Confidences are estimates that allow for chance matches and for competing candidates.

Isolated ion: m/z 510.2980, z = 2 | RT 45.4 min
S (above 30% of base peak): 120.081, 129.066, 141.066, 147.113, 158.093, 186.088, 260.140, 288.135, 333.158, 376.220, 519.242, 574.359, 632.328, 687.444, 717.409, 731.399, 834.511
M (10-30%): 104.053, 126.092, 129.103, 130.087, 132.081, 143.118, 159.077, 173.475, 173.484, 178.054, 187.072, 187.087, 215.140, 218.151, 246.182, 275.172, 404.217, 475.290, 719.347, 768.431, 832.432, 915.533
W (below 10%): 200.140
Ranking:
1. NAFIVVTQK | 99%
PTMs: none
Formula: C47H78N12O13
Theoretical neutral mass: 1018.5811 Da
Backbone bonds with an ion: 7 of 8
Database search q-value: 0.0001
Species: Nitratidesulfovibrio vulgaris
Observed mass: 1018.581 Da
Peak labels: y1 (147.113) | y2 (275.172) | y3 (376.220) | y4 (475.290) | y5 (574.359) | y6 (687.444) | y7 (834.511) | b2 (186.088) | b3 (333.158) | y1-18 (129.103) | y1-17 (130.087) | a2 (158.093) | imm(F) (120.081)
Further peaks fit a co-eluting peptide: TWVIDGEAK/2 at m/z 509.76, with y2 (218.151) | b2 (288.135) | y4 (404.217) | y5 (519.242) | y6 (632.328) | y7 (731.399)

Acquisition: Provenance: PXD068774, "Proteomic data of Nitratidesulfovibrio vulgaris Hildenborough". The sample comes from Nitratidesulfovibrio vulgaris str. Hildenborough. Experimental condition: strain: Hildenborough DSM 644; material: whole cell pellet; treatment: no sulfamethoxazole; dose: 0 µM; medium: hydrogen, acetate, sulfate; time: day 31, late stationary phase; extract: tryptic digest of crude extract. Protease used: trypsin. Precursors were fragmented using HCD; instrument: Orbitrap Fusion.